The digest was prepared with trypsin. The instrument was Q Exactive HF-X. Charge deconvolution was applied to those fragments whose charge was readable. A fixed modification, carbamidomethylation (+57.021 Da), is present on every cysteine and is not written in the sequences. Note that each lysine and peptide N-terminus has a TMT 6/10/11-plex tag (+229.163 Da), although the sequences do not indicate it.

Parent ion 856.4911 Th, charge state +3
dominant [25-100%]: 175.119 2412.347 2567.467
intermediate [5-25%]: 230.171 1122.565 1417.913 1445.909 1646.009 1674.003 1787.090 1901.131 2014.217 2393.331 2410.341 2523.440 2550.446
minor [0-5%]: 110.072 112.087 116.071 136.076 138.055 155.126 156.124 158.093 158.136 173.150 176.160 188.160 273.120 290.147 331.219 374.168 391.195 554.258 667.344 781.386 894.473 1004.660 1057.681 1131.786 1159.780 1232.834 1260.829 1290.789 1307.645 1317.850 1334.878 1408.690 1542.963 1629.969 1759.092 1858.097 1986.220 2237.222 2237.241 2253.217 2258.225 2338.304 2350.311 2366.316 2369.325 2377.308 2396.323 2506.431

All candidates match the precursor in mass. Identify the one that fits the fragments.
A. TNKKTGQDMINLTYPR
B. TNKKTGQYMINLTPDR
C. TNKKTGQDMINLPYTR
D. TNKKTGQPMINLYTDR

Answer: D (TNKKTGQPMINLYTDR).

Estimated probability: 0.99
Labelled peaks:
| m/z | ion |
|---|---|
| 2567.47 | precursor |
| 175.12 | y1 |
| 1901.13 | b11 |
| 1445.91 | b7 |
| 230.17 | tag ion |
| 1122.57 | y9 |
| 1674.00 | b9 |
| 1417.91 | a7 |
| 2014.22 | b12 |
| 1787.09 | b10 |
| 1646.01 | a9 |
| 1317.85 | b6 |
| 136.08 | imm. Y |
| 1307.65 | y11 |
| 2237.24 | y15 |
| 781.39 | y6 |
| 1408.69 | y12 |
| 1159.78 | b4 |
| 1260.83 | b5 |
| 1131.79 | a4 |
| 1232.83 | a5 |
| 158.09 | y1-17 |
| 1986.22 | a12 |
| 554.26 | y4 |
| 894.47 | y7 |
| 391.20 | y3 |
| 112.09 | imm. R-17 |
| 273.12 | y2-17 |
| 667.34 | y5 |
| 331.22 | b1 |
| 1759.09 | a10 |
| 1542.96 | b8 |
| 374.17 | y3-17 |
| 290.15 | y2 |